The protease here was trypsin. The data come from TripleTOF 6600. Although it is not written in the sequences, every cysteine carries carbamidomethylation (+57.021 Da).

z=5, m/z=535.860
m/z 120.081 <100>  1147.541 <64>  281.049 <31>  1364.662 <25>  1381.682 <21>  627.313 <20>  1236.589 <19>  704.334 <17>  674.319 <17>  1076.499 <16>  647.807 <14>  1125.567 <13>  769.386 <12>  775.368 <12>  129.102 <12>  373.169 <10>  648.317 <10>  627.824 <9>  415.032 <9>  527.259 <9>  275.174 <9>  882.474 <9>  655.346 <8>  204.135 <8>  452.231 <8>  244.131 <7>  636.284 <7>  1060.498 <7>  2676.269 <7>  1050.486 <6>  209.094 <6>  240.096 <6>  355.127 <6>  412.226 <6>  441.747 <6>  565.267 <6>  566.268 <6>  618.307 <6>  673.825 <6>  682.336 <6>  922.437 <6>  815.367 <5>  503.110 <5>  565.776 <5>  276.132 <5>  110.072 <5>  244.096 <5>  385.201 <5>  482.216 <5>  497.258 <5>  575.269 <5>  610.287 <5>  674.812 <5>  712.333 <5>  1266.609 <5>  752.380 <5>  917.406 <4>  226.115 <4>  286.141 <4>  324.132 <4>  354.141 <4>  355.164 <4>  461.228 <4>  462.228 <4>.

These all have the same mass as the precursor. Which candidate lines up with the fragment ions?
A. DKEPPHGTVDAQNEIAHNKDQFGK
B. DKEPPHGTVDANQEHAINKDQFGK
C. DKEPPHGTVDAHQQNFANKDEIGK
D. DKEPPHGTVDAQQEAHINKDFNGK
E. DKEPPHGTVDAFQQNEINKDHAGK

E fits best. How many b and y ions does each candidate match? 7 for A, 7 for B, 7 for C, 7 for D and 21 for E.

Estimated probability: 99%
Peak assignments: 120.08 = imm. F, 1147.54 = b11, 1364.66 = y12-NH3, 1381.68 = y12, 627.31 = y11^2, 1236.59 = b22^2, 704.33 = b6, 674.32 = b18^3, 1076.50 = b10, 647.81 = b12^2, 1125.57 = y10, 769.39 = y7, 129.10 = y1-H2O, 373.17 = b3, 527.26 = y5, 275.17 = y3, 882.47 = y8, 655.35 = y6, 204.14 = y2, 244.13 = b2, 412.23 = y4, 441.75 = y8^2, 565.27 = b11-H2O^2, 618.31 = y11-H2O^2, 682.34 = y12-H2O^2, 276.13 = internal-FQ, 110.07 = imm. H, 385.20 = y7^2, 497.26 = y9-H2O^2, 752.38 = y7-NH3, 226.12 = b2-H2O, 286.14 = internal-VDA, 324.13 = internal-DHA, 355.16 = b3-H2O, 461.23 = y12^3